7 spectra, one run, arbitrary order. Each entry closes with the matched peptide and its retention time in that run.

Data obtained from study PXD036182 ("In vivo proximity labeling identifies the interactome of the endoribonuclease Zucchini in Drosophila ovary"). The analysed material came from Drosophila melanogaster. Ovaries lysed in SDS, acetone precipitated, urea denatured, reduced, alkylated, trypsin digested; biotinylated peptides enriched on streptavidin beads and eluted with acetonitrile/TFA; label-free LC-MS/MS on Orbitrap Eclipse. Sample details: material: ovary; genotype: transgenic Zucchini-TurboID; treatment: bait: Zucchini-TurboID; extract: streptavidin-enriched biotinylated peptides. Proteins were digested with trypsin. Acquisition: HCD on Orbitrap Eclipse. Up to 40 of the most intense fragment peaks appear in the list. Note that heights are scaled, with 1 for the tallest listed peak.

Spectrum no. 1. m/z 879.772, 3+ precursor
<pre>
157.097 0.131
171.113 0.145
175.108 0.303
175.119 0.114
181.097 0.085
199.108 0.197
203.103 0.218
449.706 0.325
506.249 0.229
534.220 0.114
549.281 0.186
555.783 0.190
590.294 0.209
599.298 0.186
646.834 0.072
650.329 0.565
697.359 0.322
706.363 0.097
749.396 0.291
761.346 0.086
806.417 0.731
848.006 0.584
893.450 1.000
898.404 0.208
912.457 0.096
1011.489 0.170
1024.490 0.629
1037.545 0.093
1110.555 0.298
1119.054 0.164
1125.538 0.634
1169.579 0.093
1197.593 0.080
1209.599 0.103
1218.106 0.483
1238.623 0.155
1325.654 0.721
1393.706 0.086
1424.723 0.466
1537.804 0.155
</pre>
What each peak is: 175.119 (y1); 549.281 (y4); 650.329 (y5); 749.396 (y6); 806.417 (y7); 893.450 (y8); 1024.490 (y9); 1125.538 (y10); 1238.623 (y11); 1325.654 (y12); 1424.723 (y13); 1537.804 (y14); 1119.054 (y20(2+)); 1169.579 (y21(2+)); 1218.106 (y22(2+)); 203.103 (b2); 1209.599 (y22-NH3(2+)); 175.108 (a2); 157.097 (internal GV); 171.113 (internal TP-CO); 181.097 (internal TP-H2O); 199.108 (internal TP); 534.220 (internal PTYGD)
Proposed sequence: TTPTYGDLNHLVSLTMSGVTTC(cam)LR (confident)
RT (min): 64.3

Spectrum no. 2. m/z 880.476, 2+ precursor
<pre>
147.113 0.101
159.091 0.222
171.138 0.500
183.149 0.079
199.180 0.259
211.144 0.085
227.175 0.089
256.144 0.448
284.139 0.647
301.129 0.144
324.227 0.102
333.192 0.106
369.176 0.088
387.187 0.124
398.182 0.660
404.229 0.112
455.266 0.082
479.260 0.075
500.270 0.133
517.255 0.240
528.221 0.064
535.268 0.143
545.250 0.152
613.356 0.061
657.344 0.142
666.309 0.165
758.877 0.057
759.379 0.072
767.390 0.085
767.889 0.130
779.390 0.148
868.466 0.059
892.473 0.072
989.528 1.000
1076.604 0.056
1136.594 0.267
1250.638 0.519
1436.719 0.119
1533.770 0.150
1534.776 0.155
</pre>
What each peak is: 147.113 (y1); 333.192 (y2); 404.229 (y3); 535.268 (y4); 666.309 (y5); 779.390 (y6); 892.473 (y7); 989.528 (y8); 1136.594 (y9); 1250.638 (y10); 1436.719 (y11); 1533.770 (y12); 767.390 (y12(2+)); 227.175 (b2); 324.227 (b3); 868.466 (b7); 517.255 (y4-H2O); 758.877 (y12-NH3(2+)); 199.180 (a2); 183.149 (internal IP-CO); 211.144 (internal IP); 256.144 (internal PW-CO); 284.139 (internal PW); 301.129 (internal WN); 398.182 (internal PWN); 455.266 (internal PILM); 545.250 (internal PWNF); 657.344 (internal PILMMA); 159.091 (W immonium); 759.379 (y12-NH3(2+) isotope); 767.889 (y12(2+) isotope); 1534.776 (y12 isotope)
Proposed sequence: IIPWNFPILMMAWK (confident)
RT (min): 101.9

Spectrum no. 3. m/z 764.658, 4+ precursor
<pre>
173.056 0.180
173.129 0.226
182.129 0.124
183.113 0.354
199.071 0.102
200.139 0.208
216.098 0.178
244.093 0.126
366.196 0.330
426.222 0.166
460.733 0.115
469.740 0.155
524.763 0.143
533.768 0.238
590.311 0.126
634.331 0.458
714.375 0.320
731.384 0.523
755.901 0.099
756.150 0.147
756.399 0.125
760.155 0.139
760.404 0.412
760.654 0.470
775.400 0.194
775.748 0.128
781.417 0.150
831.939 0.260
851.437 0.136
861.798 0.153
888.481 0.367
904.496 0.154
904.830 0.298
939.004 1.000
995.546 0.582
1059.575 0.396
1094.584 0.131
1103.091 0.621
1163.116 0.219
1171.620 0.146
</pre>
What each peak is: 634.331 (y6); 731.384 (y7); 366.196 (y7(2+)); 775.400 (y14(2+)); 831.939 (y15(2+)); 888.481 (y16(2+)); 939.004 (y17(2+)); 995.546 (y18(2+)); 1059.575 (y19(2+)); 1103.091 (y20(2+)); 1171.620 (y21(2+)); 781.417 (y21(3+)); 861.798 (y24(3+)); 904.496 (y25(3+)); 173.056 (b2); 244.093 (b3); 714.375 (b8); 851.437 (b9); 426.222 (b9(2+)); 469.740 (b10(2+)); 533.768 (b11(2+)); 590.311 (b12(2+)); 1163.116 (b22(2+)); 775.748 (b22(3+)); 1094.584 (y20-NH3(2+)); 460.733 (b10-H2O(2+)); 524.763 (b11-H2O(2+)); 216.098 (a3); 760.155 (parent-H2O(4+)); 760.404 (parent-NH3(4+)); 200.139 (internal KA); 760.654 (parent-NH3(4+) isotope); 904.830 (y25(3+) isotope)
Proposed sequence: N(deam)GATKAAVHSQLTLLIRGQYSNPPAYGAR (probable)
RT (min): 34.2

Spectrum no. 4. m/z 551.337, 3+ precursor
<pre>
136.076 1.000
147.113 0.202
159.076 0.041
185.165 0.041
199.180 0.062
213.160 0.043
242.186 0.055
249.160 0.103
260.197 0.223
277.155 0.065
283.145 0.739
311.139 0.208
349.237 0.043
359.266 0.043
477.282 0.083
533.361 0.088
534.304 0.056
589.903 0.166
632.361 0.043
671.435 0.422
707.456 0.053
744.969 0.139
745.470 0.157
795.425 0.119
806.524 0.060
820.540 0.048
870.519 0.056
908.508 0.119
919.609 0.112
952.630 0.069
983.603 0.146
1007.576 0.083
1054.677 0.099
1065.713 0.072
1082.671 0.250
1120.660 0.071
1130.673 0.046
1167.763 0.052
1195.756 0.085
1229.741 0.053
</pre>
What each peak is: 147.113 (y1); 260.197 (y2); 359.266 (y3); 952.630 (y8); 1065.713 (y9); 533.361 (y9(2+)); 589.903 (y10(2+)); 671.435 (y11(2+)); 744.969 (y12(2+)); 311.139 (b2); 242.186 (y2-H2O); 283.145 (a2); 185.165 (internal LV-CO); 213.160 (internal LV); 249.160 (internal YL-CO); 277.155 (internal YL); 136.076 (Y immonium); 745.470 (y12(2+) isotope)
Proposed sequence: YFYLINRPILVLK (confident)
RT (min): 60.3

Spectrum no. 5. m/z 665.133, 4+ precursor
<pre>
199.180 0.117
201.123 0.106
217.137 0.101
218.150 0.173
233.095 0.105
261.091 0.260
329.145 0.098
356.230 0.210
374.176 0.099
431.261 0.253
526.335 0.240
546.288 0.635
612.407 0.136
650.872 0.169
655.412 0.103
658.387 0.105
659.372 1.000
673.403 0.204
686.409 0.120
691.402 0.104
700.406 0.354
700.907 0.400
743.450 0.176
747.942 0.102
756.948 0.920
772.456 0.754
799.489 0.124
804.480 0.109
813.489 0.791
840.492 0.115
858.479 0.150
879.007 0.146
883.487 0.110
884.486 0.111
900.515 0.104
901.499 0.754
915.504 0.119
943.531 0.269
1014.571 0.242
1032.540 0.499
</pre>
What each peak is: 218.150 (y2); 431.261 (y4); 546.288 (y5); 659.372 (y6); 772.456 (y7); 901.499 (y8); 1032.540 (y9); 900.515 (y17(2+)); 356.230 (b4); 526.335 (b6); 673.403 (b7); 858.479 (b10); 915.504 (b11); 1014.571 (b12); 650.872 (b15(2+)); 700.406 (b16(2+)); 756.948 (b17(2+)); 813.489 (b18(2+)); 879.007 (b19(2+)); 943.531 (b20(2+)); 201.123 (y2-NH3); 883.487 (y8-H2O); 691.402 (b16-H2O(2+)); 747.942 (b17-H2O(2+)); 804.480 (b18-H2O(2+)); 233.095 (internal ME-CO); 261.091 (internal ME); 329.145 (internal N(deam)NV); 374.176 (internal IME); 700.907 (b16(2+) isotope); 884.486 (y8-H2O isotope)
Proposed sequence: GGKIGLFGGAGVGKTVLIMELIN(deam)NVAK (probable)
RT (min): 80.0

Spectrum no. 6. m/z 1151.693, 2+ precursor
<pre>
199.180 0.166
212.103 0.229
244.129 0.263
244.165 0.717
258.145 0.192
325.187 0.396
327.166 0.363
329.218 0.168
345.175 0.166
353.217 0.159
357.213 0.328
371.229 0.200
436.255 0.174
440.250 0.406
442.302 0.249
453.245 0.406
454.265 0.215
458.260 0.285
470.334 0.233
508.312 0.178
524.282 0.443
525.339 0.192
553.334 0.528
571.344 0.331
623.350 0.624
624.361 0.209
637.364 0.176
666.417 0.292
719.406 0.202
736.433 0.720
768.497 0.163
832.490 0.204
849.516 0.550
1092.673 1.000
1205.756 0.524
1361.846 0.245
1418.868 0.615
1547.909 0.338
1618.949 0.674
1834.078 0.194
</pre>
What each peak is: 244.165 (y2); 470.334 (y4); 768.497 (y7); 1092.673 (y10); 1205.756 (y11); 1361.846 (y13); 1418.868 (y14); 1547.909 (y15); 1618.949 (y16); 371.229 (b4); 571.344 (b6); 353.217 (b4-H2O); 553.334 (b6-H2O); 666.417 (b7-H2O); 199.180 (a2); 212.103 (internal PN); 244.129 (internal SGV); 258.145 (internal LSG); 325.187 (internal LPN); 345.175 (internal SGVT); 357.213 (internal LSGV); 453.245 (internal PNIQ); 524.282 (internal PNIQA); 623.350 (internal PNIQAV)
Proposed sequence: LLSGVTIAQ(deam)GGVLPNIQAVLLPK (confident)
RT (min): 78.2

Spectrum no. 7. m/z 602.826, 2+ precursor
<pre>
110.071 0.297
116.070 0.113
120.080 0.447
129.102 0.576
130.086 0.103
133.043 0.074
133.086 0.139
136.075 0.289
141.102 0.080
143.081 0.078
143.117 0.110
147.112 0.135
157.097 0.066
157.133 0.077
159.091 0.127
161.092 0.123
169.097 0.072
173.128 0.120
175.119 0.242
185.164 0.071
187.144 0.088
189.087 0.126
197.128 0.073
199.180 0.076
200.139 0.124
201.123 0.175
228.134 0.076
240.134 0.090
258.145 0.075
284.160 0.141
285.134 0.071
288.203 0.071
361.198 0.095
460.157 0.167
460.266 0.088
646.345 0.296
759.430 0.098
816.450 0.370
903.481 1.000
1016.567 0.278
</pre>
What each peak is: 175.119 (y1); 361.198 (y2); 460.266 (y3); 646.345 (y4); 759.430 (y5); 816.450 (y6); 903.481 (y7); 1016.567 (y8); 189.087 (b2); 284.160 (b3-H2O); 161.092 (a2); 173.128 (internal IS-CO); 201.123 (internal IS); 240.134 (internal ISG-H2O); 258.145 (internal ISG); 159.091 (W immonium)
Proposed sequence: STISGIWVWR (confident)
RT (min): 52.7